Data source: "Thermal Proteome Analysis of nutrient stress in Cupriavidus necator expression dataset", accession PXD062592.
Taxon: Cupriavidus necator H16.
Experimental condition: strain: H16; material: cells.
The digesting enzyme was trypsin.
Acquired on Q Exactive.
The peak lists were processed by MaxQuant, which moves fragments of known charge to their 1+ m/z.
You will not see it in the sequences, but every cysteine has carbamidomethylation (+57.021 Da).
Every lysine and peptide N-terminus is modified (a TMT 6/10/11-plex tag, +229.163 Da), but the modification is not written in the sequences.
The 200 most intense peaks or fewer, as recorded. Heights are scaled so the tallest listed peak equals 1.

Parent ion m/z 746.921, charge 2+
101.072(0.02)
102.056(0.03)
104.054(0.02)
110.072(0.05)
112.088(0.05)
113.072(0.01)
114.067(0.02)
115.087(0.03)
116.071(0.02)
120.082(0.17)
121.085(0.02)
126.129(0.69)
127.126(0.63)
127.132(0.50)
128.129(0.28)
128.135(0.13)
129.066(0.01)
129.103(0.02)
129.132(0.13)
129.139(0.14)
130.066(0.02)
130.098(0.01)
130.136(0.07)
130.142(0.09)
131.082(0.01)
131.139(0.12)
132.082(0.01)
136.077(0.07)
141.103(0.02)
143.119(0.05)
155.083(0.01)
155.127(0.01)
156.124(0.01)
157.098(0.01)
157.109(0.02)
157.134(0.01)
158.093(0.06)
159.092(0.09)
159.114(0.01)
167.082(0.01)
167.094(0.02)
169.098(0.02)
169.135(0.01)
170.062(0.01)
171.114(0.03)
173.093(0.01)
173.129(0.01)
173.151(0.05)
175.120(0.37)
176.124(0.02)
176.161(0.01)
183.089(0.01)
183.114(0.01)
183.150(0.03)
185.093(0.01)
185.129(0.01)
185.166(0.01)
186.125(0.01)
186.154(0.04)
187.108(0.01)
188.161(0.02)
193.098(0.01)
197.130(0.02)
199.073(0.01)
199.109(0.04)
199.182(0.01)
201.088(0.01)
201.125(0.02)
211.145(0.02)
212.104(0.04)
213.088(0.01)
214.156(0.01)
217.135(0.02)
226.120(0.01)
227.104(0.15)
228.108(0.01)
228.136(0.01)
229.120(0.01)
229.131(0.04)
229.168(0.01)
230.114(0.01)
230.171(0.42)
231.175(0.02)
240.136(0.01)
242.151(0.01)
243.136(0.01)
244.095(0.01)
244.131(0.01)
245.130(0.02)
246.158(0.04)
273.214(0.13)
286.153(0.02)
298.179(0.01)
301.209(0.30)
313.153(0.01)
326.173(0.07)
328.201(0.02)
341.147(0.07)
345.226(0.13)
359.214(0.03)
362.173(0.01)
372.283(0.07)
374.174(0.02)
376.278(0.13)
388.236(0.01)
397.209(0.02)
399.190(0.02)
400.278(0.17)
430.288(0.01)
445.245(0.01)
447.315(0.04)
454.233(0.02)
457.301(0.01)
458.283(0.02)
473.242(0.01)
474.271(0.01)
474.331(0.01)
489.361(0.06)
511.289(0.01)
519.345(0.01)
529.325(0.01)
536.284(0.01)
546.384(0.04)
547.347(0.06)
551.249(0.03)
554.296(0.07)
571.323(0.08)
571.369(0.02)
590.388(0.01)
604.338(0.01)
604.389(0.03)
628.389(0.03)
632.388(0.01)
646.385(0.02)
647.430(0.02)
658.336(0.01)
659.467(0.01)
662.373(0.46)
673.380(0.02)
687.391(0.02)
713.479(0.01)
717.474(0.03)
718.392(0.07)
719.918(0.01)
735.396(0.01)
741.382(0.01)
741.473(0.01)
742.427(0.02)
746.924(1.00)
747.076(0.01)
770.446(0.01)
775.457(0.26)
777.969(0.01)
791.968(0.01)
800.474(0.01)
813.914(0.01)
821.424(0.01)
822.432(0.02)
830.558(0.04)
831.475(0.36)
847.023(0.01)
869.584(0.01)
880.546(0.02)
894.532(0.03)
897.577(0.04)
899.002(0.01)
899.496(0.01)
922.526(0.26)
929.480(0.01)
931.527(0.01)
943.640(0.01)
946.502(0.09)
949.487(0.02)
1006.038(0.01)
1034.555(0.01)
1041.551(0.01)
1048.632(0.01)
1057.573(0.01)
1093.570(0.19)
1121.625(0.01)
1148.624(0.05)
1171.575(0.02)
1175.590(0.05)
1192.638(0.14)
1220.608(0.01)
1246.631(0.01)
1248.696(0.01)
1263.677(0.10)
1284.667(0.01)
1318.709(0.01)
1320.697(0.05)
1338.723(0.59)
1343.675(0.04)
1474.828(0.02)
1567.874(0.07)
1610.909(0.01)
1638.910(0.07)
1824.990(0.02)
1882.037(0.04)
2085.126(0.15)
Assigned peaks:
mz,ion
175.12,y1+
246.16,y2+
345.23,y3+
474.27,y4+
571.32,y5+
718.39,y6+
831.48,y7+
946.50,y8+
1093.57,y9+
1192.64,y10+
301.21,b1+
400.28,b2+
547.35,b3+
662.37,b4+
775.46,b5+
922.53,b6+
1148.62,b8+
157.11,y1-H2O+
158.09,y1-NH3+
229.13,y2-NH3+
328.20,y3-NH3+
554.30,y5-NH3+
929.48,y8-NH3+
273.21,a1+
372.28,a2+
894.53,a6+
746.92,precursor++
143.12,int. VA-CO
171.11,int. VA
199.11,int. PE-CO
201.13,int. DI-CO
217.14,int. FP-CO
227.10,int. PE
229.12,int. DI
245.13,int. FP
326.17,int. PEV
362.17,int. VFD
374.17,int. FPE
397.21,int. PEVA
473.24,int. DIFP
102.06,E immonium
112.09,R-NH3 immonium
120.08,F immonium
230.17,cleaved tag
126.13,tag reporter
127.13,tag reporter
127.13,tag reporter
128.13,tag reporter
128.14,tag reporter
129.13,tag reporter
129.14,tag reporter
130.14,tag reporter
130.14,tag reporter
131.14,tag reporter
121.09,F immonium isotope
176.12,y1+ isotope
228.11,int. PE isotope
231.18,cleaved tag isotope
Proposed sequence: AVFDIFPEVAR
Conf.: near certain, 99%
Chemical formula: C68[13C]4H110N15[15N]O18
Theoretical neutral mass: 1491.8289 Da
Matched intensity: 71%
Bond coverage: 10 of 10
From protein: DGQHR domain-containing protein (H16_A3233, Q0K6R3)
Residues the ladder does not order: none